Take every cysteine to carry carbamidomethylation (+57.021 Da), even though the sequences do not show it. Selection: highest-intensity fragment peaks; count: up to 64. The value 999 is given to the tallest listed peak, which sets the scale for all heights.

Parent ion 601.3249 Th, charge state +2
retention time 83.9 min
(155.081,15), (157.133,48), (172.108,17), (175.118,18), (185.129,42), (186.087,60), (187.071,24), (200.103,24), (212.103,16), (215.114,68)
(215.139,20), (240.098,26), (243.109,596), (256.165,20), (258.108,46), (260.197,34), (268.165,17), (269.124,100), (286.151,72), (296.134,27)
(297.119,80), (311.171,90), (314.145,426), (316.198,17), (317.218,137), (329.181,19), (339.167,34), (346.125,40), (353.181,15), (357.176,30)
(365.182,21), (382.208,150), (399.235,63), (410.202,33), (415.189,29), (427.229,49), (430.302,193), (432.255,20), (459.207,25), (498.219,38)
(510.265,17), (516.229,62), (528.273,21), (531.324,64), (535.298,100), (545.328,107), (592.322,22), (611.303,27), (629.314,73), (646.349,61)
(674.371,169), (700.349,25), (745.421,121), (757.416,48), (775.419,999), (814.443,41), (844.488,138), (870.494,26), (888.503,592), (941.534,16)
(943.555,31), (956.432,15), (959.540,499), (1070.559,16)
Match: GGQAITEDLGIK
Estimated probability: 0.99
Other contenders: nothing close
PTMs: none
Chemical formula: C51H88N14O19
Precursor error: +0.2 ppm
Cleavages seen: 8 of 11
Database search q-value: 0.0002
Source protein: Chaperonin GroEL (groEL, O67943)
Taxon: Aquifex aeolicus
Measured neutral mass: 1200.635 Da
Termini: one end was not made by the enzyme
Stretches of unproven order: G1-Q3, I11-K12
Labelled peaks: 260.197 y2, 317.218 y3, 430.302 y4, 545.328 y5, 674.371 y6, 775.419 y7, 888.503 y8, 959.540 y9, 243.109 b3, 314.145 b4, 427.229 b5, 528.273 b6, 870.494 y8-H2O, 941.534 y9-H2O, 535.298 y10-H2O++, 296.134 b4-H2O, 297.119 b4-NH3, 410.202 b5-NH3, 510.265 b6-H2O, 215.114 a3, 286.151 a4, 399.235 a5, 592.322 p-H2O++, 157.133 AI-CO internal, 172.108 QA-CO internal, 185.129 AI internal, 186.087 GQ internal, 200.103 QA internal, 215.139 IT internal, 346.125 TED internal, 459.207 ITED internal

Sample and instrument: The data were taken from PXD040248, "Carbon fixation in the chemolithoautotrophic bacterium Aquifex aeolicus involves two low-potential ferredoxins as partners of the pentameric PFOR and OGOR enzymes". The specimen is from Aquifex aeolicus. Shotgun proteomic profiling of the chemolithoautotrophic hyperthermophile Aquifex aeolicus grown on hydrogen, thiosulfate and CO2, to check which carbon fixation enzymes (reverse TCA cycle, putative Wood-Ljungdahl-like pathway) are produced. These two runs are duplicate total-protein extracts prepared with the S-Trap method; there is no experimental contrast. Recorded for this sample: strain: VF5; material: cells; medium: SME mineral medium with thiosulfate under H2/CO2; time: late exponential phase; extract: total protein extract (5% SDS), S-Trap digestion. Digest: trypsin. These are HCD spectra acquired on Q Exactive.